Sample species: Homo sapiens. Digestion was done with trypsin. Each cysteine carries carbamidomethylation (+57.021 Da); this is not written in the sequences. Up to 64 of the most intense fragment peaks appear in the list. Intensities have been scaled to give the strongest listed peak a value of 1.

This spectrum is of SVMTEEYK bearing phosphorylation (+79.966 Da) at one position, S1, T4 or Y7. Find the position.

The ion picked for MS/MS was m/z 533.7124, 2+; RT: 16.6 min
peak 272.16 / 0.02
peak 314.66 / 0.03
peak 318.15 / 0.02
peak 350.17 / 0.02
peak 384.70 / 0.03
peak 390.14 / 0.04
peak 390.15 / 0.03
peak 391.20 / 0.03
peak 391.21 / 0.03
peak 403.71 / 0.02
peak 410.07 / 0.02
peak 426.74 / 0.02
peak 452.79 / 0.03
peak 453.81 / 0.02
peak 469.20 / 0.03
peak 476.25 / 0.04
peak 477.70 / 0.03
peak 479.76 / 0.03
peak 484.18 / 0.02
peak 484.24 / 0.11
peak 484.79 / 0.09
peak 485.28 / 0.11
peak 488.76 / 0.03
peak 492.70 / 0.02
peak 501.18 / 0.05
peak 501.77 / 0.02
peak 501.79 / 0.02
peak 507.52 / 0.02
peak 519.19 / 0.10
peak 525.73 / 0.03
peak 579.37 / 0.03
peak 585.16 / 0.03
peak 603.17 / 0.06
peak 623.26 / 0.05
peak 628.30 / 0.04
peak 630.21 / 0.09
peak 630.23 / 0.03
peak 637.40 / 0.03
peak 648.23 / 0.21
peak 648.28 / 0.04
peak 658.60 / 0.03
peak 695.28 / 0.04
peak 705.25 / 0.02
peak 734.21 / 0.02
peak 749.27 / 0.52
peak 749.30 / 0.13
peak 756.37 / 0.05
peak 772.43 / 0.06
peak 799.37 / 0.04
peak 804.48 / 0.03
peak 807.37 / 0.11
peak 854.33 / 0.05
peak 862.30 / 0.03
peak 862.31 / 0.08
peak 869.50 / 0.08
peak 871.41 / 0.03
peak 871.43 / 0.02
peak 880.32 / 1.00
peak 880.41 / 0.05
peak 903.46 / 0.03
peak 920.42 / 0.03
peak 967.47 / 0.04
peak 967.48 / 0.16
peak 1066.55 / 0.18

Modified at Y7: SVMTEEY[Phospho]K. The observation of y2 at 390.14, y3 at 519.19 and y4 at 648.23 is consistent with Y7 and inconsistent with T4. ion(s): y4 at 648.23, y5 at 749.27 and y6 at 880.32 | fits: Y7 | does not fit: S1.

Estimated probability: 0.99
Assignments: 880.32 = y6, 749.27 = y5, 648.23 = y4, 519.19 = y3, 630.21 = y4-H2O, 603.17 = TEEY[Phospho] internal, 501.18 = y3-H2O, 390.14 = y2, 862.30 = y6-H2O, 318.15 = b3